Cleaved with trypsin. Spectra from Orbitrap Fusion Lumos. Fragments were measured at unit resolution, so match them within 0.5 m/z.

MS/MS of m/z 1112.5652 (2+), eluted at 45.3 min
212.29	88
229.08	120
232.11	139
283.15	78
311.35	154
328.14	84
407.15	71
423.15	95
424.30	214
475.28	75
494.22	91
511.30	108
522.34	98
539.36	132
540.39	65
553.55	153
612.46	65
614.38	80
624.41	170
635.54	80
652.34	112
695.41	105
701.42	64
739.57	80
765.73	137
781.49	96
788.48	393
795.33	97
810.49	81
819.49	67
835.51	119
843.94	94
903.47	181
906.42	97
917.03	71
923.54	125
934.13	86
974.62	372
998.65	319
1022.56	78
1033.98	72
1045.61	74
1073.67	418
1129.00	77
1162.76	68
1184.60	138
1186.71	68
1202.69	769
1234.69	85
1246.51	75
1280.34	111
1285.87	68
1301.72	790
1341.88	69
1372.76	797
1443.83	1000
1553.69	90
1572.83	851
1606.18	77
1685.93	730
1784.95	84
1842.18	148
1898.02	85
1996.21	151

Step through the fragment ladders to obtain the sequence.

Since the precursor at m/z 1112.5652 has charge 2+, its neutral mass is 2223.116 Da.

For the y series, read from the C-terminus and start from water plus a proton (19.018):
y2 232.11: +213.09 = a gap that could be G + R, or N + V
y4 475.28: +243.17 = a gap that could be D + K/Q, or E + N, or G + W, or R + S
y6 701.42: +226.14 = a gap that could be E + P, or L/I + L/I
y7 788.48: +87.06 = S
y8 903.47: +114.99 = D
y9 974.62: +71.15 = A
y10 1073.67: +99.05 = V
y11 1202.69: +129.02 = E
y12 1301.72: +99.03 = V
y13 1372.76: +71.04 = A
y14 1443.83: +71.07 = A
y15 1572.83: +129.00 = E
y16 1685.93: +113.10 = L/I
y17 1784.95: +99.02 = V
y18 1842.18: +57.23 = G
y20 1996.21: +154.03 = a gap that could be G + P
Intact peptide (MH+) less the final y ion: 227.91 = a gap that could be D + L/I, or E + V, or M + P, or N + N

With a proton (1.007) as the starting point, the b ladder from the N-terminus reads:
b2 229.08: +228.07 = a gap that could be D + L/I, or E + V, or M + P, or N + N
b ion 539.36: +310.28 = a gap that could be F + Y, or M(+15.99) + Y
b ion 652.34: +112.98 = L/I
b ion 781.49: +129.15 = E
b ion 923.54: +142.05 = maybe A + A
b ion 1022.56: +99.02 = V

The steps fix [gap 228.07][gap 154.03]GVLEAAVEVADS[gap 226.14][gap 243.17][gap 213.09], where a mass stands for residues that they leave open. Any L could be I.

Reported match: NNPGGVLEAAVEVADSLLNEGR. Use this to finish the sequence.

228.07 = NN (calculated 228.086)
154.03 = PG (calculated 154.074)
226.14 = LL (calculated 226.168)
243.17 = NE (calculated 243.086)
213.09 = GR (calculated 213.123)
The peptide's calculated mass is 2223.113 Da.

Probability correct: 99%
Annotated peaks: 232.11 (y2), 475.28 (y4), 701.42 (y6), 788.48 (y7), 903.47 (y8), 974.62 (y9), 1073.67 (y10), 1202.69 (y11), 1301.72 (y12), 1372.76 (y13), 1443.83 (y14), 1572.83 (y15), 1685.93 (y16), 1784.95 (y17), 1842.18 (y18), 1996.21 (y20), 998.65 (y20^2+), 229.08 (b2), 539.36 (b6), 652.34 (b7), 781.49 (b8), 923.54 (b10), 1022.56 (b11), 1184.60 (y11-H2O), 423.15 (b5-NH3), 522.34 (b6-NH3), 635.54 (b7-NH3), 835.51 (b9-NH3), 906.42 (b10-NH3), 511.30 (a6), 624.41 (a7)